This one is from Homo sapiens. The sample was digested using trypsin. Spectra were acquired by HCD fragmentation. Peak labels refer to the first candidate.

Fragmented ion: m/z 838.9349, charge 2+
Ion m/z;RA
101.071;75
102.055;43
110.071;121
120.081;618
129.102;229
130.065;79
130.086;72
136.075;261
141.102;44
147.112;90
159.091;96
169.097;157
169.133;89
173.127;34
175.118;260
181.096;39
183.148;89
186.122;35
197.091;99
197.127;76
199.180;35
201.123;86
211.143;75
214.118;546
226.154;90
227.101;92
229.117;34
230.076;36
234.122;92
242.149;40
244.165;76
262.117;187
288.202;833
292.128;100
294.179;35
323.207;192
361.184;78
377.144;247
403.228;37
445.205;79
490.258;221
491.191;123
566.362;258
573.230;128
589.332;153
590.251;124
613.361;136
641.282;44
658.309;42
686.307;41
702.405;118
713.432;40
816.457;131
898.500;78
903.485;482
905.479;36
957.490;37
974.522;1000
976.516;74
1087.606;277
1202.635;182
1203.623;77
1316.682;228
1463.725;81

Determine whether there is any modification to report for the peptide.
Nope.

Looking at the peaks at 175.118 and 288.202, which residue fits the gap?
The two peaks differ by 113.084; this matches leucine or isoleucine (L/I), residue mass 113.084.

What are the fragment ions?
175.118 is y1 +R; 288.202 is y2 +I; 403.228 is y3 +D; 490.258 is y4 +S; 589.332 is y5 +V; 702.405 is y6 +L; 816.457 is y7 +N; 903.485 is y8 +S; 974.522 is y9 +A; 1087.606 is y10 +I; 1202.635 is y11 +D; 1316.682 is y12 +N; 1463.725 is y13 +F; 214.118 is b2 +VN; 361.184 is b3 +F; 590.251 is b5 +ND; 957.490 is y9-NH3; 197.091 is b2-NH3; 573.230 is b5-NH3; 686.307 is b6-NH3; 186.122 is a2; 201.123 is DI-CO internal; 229.117 is DI internal; 230.076 is ND internal; 234.122 is NF-CO internal; 262.117 is NF internal; 377.144 is FND internal; 120.081 is imm(F)

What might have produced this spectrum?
{"VNFNDIASNLVSDIR": "99%"}

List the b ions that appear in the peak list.
b2, b3 and b5.

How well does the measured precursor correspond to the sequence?
Since the calculated m/z is 838.9338, the error works out to +1.4 ppm.